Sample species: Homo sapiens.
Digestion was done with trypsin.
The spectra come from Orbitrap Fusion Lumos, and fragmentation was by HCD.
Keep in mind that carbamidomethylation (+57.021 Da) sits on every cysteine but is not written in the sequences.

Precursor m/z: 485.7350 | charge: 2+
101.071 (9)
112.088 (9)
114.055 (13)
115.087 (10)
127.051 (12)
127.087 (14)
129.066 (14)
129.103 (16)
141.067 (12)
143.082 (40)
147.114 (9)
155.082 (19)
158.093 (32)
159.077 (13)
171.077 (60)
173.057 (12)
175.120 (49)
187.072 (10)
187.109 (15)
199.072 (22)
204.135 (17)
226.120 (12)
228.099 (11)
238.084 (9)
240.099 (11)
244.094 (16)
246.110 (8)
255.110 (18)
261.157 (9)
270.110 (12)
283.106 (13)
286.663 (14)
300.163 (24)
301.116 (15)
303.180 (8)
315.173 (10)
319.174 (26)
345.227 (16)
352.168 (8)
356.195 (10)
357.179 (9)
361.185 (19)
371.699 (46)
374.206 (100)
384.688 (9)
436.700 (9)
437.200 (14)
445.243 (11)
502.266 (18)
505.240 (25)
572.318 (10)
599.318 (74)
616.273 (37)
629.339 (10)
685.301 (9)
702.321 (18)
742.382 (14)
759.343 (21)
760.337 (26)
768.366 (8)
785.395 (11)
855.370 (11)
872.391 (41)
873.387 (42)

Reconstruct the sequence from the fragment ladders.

In neutral form, the 2+ precursor at m/z 485.7350 has a mass of 969.455 Da.

y series, C-terminal residue first, counted from water plus a proton (19.018):
y1 147.114: +128.096 = K
y2 204.135: +57.021 = G
y3 261.157: +57.022 = G
y4 374.206: +113.049 = P(+15.99)
y5 445.243: +71.037 = A
y6 502.266: +57.023 = G
y7 599.318: +97.052 = P
Step from the final y ion to the whole peptide (MH+): 371.14 = an open gap

b ladder as read from the N-terminus, with a proton (1.007) as the base:
b2 173.057: +172.050 = perhaps D + G (order unknown)
b3 244.094: +71.037 = A
b4 301.116: +57.022 = G

b 301.116 plus y 599.318 differs from the neutral mass plus two protons by 71.04 = A

Reading, N- to C-terminus: (172.050 Da)AGAPGAP[Oxidation]GGK (unresolved stretches are given as masses).

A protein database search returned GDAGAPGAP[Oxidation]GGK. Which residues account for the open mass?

172.050 Da is GD, whose residues add up to 172.048.
Peptide mass: 969.452 Da (calculated).

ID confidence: 90%
Ion assignments: 129.103 [y1-H2O], 147.114 [y1], 173.057 [b2], 187.109 [y2-NH3], 204.135 [y2], 226.120 [GAP internal], 228.099 [P[Oxidation]GG internal], 244.094 [b3], 261.157 [y3], 283.106 [b4-H2O], 300.163 [y7++], 301.116 [b4], 356.195 [y4-H2O], 357.179 [y4-NH3], 374.206 [y4], 445.243 [y5], 502.266 [y6], 599.318 [y7]